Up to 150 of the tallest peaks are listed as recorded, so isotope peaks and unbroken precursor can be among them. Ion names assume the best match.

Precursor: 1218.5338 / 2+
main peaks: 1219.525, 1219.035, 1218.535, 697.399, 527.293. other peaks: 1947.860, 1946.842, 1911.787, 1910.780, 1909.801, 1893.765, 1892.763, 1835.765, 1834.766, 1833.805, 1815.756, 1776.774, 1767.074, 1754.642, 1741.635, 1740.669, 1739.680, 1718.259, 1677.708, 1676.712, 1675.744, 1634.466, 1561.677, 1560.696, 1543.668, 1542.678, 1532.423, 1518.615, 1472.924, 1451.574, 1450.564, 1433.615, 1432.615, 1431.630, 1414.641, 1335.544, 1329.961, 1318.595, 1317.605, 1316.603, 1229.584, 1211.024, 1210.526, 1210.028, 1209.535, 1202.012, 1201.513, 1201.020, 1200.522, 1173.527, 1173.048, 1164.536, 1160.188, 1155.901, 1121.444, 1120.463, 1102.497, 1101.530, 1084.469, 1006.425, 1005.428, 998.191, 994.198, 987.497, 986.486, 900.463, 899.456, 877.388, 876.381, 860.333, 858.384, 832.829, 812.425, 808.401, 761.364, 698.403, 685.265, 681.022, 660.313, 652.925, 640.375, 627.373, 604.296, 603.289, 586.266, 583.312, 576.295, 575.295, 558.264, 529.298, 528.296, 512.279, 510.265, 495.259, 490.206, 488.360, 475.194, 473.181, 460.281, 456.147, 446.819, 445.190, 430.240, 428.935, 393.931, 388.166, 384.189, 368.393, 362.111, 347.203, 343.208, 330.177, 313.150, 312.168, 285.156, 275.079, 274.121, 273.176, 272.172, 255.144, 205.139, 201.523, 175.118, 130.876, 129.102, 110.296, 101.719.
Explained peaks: 175.118 = y1, 272.172 = y2, 343.208 = y3, 430.240 = y4, 527.293 = y5, 640.375 = y6, 697.399 = y7, 812.425 = y8, 899.456 = y9, 986.486 = y10, 1101.530 = y11, 1229.584 = y12, 1316.603 = y13, 1431.630 = y14, 1560.696 = y15, 1776.774 = y17, 1946.842 = y19, 330.177 = b3, 490.206 = b4, 603.289 = b5, 660.313 = b6, 761.364 = b7, 876.381 = b8, 1005.428 = b9, 1120.463 = b10, 1335.544 = b12, 1450.564 = b13, 1739.680 = b16, 255.144 = y2-NH3, 510.265 = y5-NH3, 1542.678 = y15-H2O, 1543.668 = y15-NH3, 1815.756 = y18-H2O, 312.168 = b3-H2O, 313.150 = b3-NH3, 473.181 = b4-NH3, 586.266 = b5-NH3, 858.384 = b8-H2O, 1892.763 = b18-NH3, 575.295 = a5, 1209.535 = prec-H2O++, 1210.028 = prec-NH3++, 1218.535 = prec++, 274.121 = C[+57.0215]L internal, 275.079 = NC[+57.0215] internal, 362.111 = SNC[+57.0215] internal, 388.166 = NC[+57.0215]L internal, 475.194 = SNC[+57.0215]L internal, 273.176 = y2 13C, 528.296 = y5 13C, 529.298 = y5 13C2, 576.295 = a5 13C, 604.296 = b5 13C, 698.403 = y7 13C, 877.388 = b8 13C, 900.463 = y9 13C, 987.497 = y10 13C, 1006.425 = b9 13C, 1210.526 = prec-NH3++ 13C, 1211.024 = prec-NH3++ 13C2, 1219.035 = prec++ 13C, 1317.605 = y13 13C, 1451.574 = b13 13C, 1740.669 = b16 13C, 1893.765 = b18-NH3 13C, 1947.860 = y19 13C
Proposed sequence: KSNC[+57.0215]LGTDEDSQDSSDGIPSAPR, probability 99%
Mods: carbamidomethylation on C4; Residues whose order the peaks leave open: K1-N3

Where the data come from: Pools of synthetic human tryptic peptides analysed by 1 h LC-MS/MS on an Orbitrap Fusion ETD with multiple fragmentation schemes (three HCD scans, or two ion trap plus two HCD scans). Recorded for this sample: run type: standard. Peptides were fragmented with HCD. Sample: chemically synthesised peptides.